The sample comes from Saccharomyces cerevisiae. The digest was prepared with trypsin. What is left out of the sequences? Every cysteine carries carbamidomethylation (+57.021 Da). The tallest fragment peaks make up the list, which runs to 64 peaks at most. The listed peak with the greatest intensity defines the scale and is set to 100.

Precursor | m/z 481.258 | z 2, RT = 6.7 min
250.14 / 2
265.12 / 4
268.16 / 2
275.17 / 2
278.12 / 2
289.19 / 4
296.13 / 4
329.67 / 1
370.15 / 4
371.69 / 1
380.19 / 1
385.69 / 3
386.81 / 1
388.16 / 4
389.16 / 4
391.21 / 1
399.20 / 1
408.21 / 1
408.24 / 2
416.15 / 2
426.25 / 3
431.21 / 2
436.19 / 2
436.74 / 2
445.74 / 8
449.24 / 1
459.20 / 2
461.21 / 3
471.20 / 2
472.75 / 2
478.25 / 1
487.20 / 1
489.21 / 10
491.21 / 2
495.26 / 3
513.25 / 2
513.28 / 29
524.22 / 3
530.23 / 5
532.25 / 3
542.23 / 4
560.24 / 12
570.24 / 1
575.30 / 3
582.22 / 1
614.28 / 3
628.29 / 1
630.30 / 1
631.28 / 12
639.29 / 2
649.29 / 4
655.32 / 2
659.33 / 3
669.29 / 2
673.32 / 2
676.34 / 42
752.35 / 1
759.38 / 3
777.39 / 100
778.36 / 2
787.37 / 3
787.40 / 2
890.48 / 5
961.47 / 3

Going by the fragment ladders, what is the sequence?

Neutral precursor mass: 960.501 Da, from m/z 481.258 at charge 2+.

The y series goes from the C-terminus, and its starting value is water plus a proton (19.018):
y? 289.19: +270.17 = an open gap
y? 426.25: +137.06 = H
y? 513.28: +87.03 = S
y? 676.34: +163.06 = Y
y? 777.39: +101.05 = T
y? 890.48: +113.09 = L/I
From the last y ion to the intact peptide (MH+): 71.03 = A

These singly charged ions give only part of the sequence: ALTYSH<270.17>. L = Leu or Ile.

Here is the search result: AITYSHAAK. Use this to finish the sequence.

The gap of 270.17 is AAK, calculated 270.169.
Whole peptide: calculated 960.503 Da, measured 960.501.

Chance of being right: 99%
Peaks accounted for: 265.12 = internal TY | 268.16 = b3-H2O | 289.19 = y3 | 296.13 = internal SHA | 329.67 = y6-H2O++ | 380.19 = y7-H2O++ | 399.20 = b8-H2O++ | 408.21 = b8++ | 426.25 = y4 | 436.74 = y8-H2O++ | 445.74 = y8++ | 449.24 = b4 | 459.20 = internal YSHA | 472.75 = p-NH3++ | 489.21 = internal TYSH | 495.26 = y5-H2O | 513.28 = y5 | 655.32 = b6-H2O | 676.34 = y6 | 759.38 = y7-H2O | 777.39 = y7 | 890.48 = y8